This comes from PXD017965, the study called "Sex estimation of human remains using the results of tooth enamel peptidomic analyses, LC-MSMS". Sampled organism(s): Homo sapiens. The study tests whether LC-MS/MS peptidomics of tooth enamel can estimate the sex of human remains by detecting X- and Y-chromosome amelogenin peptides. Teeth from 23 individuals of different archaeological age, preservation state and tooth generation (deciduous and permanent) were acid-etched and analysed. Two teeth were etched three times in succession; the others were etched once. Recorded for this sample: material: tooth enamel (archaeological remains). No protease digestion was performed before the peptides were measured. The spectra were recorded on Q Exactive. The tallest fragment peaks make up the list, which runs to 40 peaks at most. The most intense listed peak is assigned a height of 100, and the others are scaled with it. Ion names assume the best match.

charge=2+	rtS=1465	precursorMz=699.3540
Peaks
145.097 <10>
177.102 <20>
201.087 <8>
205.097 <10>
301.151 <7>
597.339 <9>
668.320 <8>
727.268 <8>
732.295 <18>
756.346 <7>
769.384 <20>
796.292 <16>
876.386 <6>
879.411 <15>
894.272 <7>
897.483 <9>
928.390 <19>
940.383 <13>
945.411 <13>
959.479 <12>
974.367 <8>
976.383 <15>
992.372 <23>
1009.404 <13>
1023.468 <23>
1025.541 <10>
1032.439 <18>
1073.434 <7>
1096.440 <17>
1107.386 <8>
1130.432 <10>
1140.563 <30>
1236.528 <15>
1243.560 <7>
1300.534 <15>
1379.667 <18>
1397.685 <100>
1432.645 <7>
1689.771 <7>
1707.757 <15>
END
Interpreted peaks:
597.339 y7+
769.384 y9+
897.483 y10+
1025.541 y12+
1140.563 y13+
Peptide matches:
  SGLDGAKGDAGPAGPK, high
PTMs: none | Molecular formula: C58H96N18O22 | Calculated monoisotopic mass: 1396.6947 Da | Share of listed intensity explained: 13% | Bond coverage: 5 of 15 | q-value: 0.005 | From protein: Collagen alpha-1(I) chain (COL1A1, P02452) | Precursor neutral mass: 1396.693 Da | Residues whose order the peaks leave open: S1-L3, G5-A6, G8-D9, A10-K16